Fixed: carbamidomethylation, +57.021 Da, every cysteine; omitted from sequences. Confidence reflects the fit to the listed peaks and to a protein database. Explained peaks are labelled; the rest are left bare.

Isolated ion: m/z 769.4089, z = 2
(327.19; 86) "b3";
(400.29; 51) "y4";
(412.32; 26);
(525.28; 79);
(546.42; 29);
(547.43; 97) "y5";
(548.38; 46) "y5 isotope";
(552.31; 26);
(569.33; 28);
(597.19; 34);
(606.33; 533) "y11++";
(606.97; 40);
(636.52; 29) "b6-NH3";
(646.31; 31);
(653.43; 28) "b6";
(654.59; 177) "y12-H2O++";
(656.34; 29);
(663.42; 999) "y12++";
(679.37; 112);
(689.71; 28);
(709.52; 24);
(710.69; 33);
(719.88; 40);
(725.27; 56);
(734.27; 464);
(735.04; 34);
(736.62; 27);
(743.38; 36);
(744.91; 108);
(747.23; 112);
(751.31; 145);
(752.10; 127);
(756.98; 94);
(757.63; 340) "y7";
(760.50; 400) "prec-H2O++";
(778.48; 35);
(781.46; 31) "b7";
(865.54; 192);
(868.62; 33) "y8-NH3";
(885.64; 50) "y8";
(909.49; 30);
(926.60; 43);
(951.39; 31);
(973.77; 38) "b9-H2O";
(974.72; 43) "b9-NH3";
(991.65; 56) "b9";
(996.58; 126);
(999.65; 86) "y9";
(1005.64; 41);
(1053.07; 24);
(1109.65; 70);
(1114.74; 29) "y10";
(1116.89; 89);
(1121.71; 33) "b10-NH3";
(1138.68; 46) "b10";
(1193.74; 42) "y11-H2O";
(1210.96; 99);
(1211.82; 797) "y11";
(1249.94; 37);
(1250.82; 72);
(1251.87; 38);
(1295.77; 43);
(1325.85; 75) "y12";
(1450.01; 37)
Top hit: VLNPDNQPIFGTSK(+8) [very high]
Modifications: a heavy SILAC label on K14; Chemical formula: C62[13C]6H108N16[15N]2O22; Matched intensity: 60%; Bonds covered: 8 of 13; Source protein: Uncharacterized protein (NWMN_1739, A0A0H3KDJ8); Position in protein: 122-135

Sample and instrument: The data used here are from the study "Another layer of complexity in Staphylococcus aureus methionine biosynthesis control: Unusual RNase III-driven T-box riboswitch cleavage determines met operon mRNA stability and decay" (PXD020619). The biological material was derived from Staphylococcus aureus subsp. aureus str. Newman. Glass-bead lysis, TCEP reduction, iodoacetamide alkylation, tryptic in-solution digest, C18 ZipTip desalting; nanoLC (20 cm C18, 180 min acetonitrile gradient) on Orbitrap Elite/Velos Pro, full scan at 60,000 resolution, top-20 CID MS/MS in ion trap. Protein digestion was performed with trypsin. Which fragmentation method? CID. MS2 resolution: low (0.5 m/z tolerance).